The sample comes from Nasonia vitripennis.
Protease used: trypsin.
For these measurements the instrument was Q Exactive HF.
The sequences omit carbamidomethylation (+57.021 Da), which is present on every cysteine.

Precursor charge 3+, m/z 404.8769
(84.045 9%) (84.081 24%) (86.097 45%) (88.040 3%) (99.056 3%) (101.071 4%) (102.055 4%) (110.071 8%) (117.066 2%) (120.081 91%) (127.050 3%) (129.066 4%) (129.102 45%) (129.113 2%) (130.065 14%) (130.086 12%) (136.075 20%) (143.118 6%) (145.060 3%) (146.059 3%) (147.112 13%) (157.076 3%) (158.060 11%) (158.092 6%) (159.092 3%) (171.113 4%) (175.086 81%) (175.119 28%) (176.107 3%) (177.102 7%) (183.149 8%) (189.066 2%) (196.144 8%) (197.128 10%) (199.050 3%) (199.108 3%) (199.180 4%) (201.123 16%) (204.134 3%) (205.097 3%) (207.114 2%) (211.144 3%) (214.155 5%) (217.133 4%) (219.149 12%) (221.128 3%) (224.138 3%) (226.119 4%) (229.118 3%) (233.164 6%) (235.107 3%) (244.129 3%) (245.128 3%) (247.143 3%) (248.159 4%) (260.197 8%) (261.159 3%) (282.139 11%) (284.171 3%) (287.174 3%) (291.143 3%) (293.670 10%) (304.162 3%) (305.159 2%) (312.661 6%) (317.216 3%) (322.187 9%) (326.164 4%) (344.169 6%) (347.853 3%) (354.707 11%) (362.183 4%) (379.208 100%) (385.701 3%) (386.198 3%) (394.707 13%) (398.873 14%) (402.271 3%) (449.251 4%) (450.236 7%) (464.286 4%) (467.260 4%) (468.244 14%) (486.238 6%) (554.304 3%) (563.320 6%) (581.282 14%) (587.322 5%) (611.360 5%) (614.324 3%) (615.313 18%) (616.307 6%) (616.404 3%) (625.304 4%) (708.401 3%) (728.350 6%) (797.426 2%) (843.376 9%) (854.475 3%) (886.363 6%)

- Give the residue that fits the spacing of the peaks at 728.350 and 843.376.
  The distance between the peaks is 115.026, which fits the residue mass of aspartate (D), 115.027.

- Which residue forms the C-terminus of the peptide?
  Arginine, R.

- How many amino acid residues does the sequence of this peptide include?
  9 residues in total.

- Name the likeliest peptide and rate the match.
  QIKDFW(ox)GFR
P(correct): 90%

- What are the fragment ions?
  84.05 -> immonium Q-17; 84.08 -> immonium K-17; 86.10 -> immonium L/I; 88.04 -> immonium D; 101.07 -> a1; 120.08 -> immonium F; 129.11 -> immonium R; 158.09 -> y1-17; 159.09 -> immonium W; 175.12 -> y1; 177.10 -> internal-GF-28; 205.10 -> internal-GF; 214.16 -> a2; 224.14 -> b2-18; 244.13 -> internal-KD; 291.14 -> y4^2; 305.16 -> y2-17; 322.19 -> y2; 362.18 -> y3-17; 379.21 -> y3; 398.87 -> parent-18^3; 467.26 -> b4-18; 468.24 -> b4-17; 486.24 -> y7^2; 581.28 -> y4; 614.32 -> b5-18; 615.31 -> b5-17; 728.35 -> y5; 843.38 -> y6

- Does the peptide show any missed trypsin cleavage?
  The enzyme failed to cut after K3, giving a count of 1.

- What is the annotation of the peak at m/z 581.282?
  That's y4 at m/z 581.282, in other words the last 4 residues (WGFR), charge 1+.